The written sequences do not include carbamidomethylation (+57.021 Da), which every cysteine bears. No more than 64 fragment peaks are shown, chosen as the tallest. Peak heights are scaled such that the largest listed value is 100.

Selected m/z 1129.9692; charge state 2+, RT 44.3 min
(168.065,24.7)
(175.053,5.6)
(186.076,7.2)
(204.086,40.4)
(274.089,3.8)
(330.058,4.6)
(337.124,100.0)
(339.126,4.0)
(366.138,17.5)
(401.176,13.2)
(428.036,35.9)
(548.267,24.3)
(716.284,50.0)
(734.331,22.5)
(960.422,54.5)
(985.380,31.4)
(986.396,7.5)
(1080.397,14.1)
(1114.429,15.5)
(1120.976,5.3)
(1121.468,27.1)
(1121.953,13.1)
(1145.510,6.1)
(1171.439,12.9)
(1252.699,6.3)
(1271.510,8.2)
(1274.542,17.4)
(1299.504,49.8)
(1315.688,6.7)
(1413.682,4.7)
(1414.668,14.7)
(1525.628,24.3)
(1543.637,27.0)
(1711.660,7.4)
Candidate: REDEGEPGDEGQPEGEGSQEK
Confidence: probable
Elemental formula: C88H135N27O43
Backbone bonds with an ion: 8 of 20
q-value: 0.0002
From protein: Transcription elongation factor A like 5 (TCEAL5, F6XD25)
Protein positions: 54-74
Protein's organism: Macaca mulatta
Measured neutral mass: 2257.924 Da
What each peak is:
(168.065,24.7) ?
(175.053,5.6) ?
(186.076,7.2) ?
(204.086,40.4) ?
(274.089,3.8) ?
(330.058,4.6) ?
(337.124,100.0) ?
(339.126,4.0) ?
(366.138,17.5) ?
(401.176,13.2) b3
(428.036,35.9) ?
(548.267,24.3) y5
(716.284,50.0) b6
(734.331,22.5) y7
(960.422,54.5) y9
(985.380,31.4) b9
(986.396,7.5) ?
(1080.397,14.1) ?
(1114.429,15.5) b10
(1120.976,5.3) precursor-H2O++
(1121.468,27.1) precursor-NH3++
(1121.953,13.1) ?
(1145.510,6.1) y11
(1171.439,12.9) b11
(1252.699,6.3) ?
(1271.510,8.2) a12
(1274.542,17.4) y12
(1299.504,49.8) b12
(1315.688,6.7) ?
(1413.682,4.7) ?
(1414.668,14.7) ?
(1525.628,24.3) ?
(1543.637,27.0) y15
(1711.660,7.4) b16

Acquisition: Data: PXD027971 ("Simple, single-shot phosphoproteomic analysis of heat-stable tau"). The study's record names Macaca mulatta and Rattus norvegicus. Recorded for this sample: material: dorsolateral prefrontal cortex; time: 15.5 years of age; age group: young; extract: heat-stable fraction, TiO2 phosphopeptide enrichment. Cleaved with trypsin. The mass spectrometer used for acquisition was Q Exactive.